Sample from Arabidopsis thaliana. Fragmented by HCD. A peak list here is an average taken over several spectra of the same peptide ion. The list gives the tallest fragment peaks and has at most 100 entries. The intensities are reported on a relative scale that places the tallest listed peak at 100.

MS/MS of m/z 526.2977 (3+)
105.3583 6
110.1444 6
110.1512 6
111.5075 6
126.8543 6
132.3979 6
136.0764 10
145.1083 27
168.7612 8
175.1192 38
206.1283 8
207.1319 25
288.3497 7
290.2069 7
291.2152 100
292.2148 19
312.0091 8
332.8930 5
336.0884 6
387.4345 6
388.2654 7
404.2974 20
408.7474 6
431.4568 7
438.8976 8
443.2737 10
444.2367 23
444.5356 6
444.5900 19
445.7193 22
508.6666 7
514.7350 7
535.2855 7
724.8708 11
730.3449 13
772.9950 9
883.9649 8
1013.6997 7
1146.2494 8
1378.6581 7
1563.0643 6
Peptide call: (itraq4)-GLQN(deam)GDIATSAIK(itraq4)
Chance of being right: 0.90
Modified residues: an iTRAQ 4-plex tag on the N-terminus, deamidation on N4 and an iTRAQ 4-plex tag on K13
Calculated monoisotopic mass: 1575.8712 Da
Intensity explained: 36%
Cleavages seen: 4 of 12
Protein's organism: Arabidopsis thaliana
Annotated peaks: 291.2152 is y1; 145.1083 is intact tag; 404.2974 is y2; 292.2148 is y1+i; 730.3449 is b6; 443.2737 is b3